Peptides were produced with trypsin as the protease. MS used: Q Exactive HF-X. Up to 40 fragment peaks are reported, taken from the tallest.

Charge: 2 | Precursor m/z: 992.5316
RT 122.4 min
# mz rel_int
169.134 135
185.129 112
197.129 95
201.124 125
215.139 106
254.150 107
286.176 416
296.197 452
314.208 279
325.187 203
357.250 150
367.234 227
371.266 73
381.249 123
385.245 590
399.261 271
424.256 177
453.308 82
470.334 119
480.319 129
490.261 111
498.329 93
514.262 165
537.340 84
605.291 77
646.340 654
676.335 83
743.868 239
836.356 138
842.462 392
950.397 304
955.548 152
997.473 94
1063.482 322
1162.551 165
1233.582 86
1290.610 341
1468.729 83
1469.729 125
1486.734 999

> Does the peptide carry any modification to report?
Modified: yes (carbamidomethylation on C13).

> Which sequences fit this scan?
1) VTLALPVGAVINC[Carbamidomethyl]ADNTGAK	99%

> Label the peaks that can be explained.
* 169.134 = internal PV-CO
* 185.129 = internal LA
* 197.129 = internal PV
* 201.124 = b2
* 215.139 = internal TL
* 254.150 = internal PVG
* 286.176 = internal TLA
* 296.197 = b3-H2O
* 314.208 = b3
* 325.187 = internal PVGA
* 357.250 = a4
* 367.234 = b4-H2O
* 381.249 = internal ALPV
* 385.245 = b4
* 399.261 = internal TLAL
* 424.256 = internal PVGAV
* 470.334 = a5
* 480.319 = b5-H2O
* 490.261 = y5
* 498.329 = b5
* 537.340 = internal PVGAVI
* 605.291 = y6
* 743.868 = y15(2+)
* 836.356 = y8
* 950.397 = y9
* 1063.482 = y10
* 1162.551 = y11
* 1233.582 = y12
* 1290.610 = y13
* 1468.729 = y15-H2O
* 1469.729 = y15-H2O 13C
* 1486.734 = y15
Likely interfering peptide: SAQNLLNSSILPVPSDVTK (2+, m/z 992.05): b5 514.262, y6 646.340, y8 842.462, y9 955.548